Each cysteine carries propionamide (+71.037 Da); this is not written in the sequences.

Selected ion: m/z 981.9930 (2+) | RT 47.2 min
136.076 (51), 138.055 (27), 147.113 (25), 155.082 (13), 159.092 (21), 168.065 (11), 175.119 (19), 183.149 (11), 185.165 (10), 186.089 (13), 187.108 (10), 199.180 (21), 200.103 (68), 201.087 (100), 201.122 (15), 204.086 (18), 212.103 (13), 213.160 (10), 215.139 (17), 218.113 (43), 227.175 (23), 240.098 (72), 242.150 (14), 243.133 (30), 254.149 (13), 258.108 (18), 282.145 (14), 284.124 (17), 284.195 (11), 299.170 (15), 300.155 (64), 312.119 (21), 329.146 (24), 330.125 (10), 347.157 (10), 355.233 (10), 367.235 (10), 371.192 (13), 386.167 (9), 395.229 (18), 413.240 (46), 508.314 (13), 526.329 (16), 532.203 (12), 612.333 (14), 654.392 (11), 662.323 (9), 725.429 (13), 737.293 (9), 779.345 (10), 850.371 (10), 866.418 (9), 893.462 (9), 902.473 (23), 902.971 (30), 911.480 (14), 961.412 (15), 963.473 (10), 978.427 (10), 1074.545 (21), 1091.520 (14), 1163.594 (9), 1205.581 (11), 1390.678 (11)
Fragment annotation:
218.113: y2
347.157: y3
201.087: b2
300.155: b3
413.240: b4
526.329: b5
654.392: b6
725.429: b7
911.480: b9
1074.545: b10
1205.581: b11
1390.678: b13
200.103: y2-H2O
329.146: y3-H2O
330.125: y3-NH3
282.145: b3-H2O
395.229: b4-H2O
508.314: b5-H2O
893.462: b9-H2O
240.098: AGE-H2O internal
258.108: AGE internal
284.195: AVL internal
299.170: GQL internal
355.233: LIQ internal
371.192: LEQ internal
386.167: QAGE internal
136.076: imm. Y
First choice: EAVLIQAGEYMGQLLEQA (confidence 0.99)
Modified residues: none; Elemental formula: C86H139N21O29S; Theoretical neutral mass: 1961.9768 Da; Share of listed intensity explained: 56%; Bond coverage: 12 of 17; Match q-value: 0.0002; Precursor neutral mass: 1961.971 Da; Peptide ends: one end was not made by the enzyme

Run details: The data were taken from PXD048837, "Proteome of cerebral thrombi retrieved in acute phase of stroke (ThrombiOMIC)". The sample was prepared from Homo sapiens. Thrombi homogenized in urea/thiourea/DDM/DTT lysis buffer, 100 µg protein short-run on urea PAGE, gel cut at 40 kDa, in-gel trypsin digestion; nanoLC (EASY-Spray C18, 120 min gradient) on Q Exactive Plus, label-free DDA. Recorded for this sample: material: cerebral thrombus; clinical group: acute ischemic stroke with large vessel occlusion; treatment: mechanical thrombectomy; extract: gel portion 130-40 kDa, in-gel tryptic digest. The protein sample was treated with trypsin for digestion. Fragmented using HCD.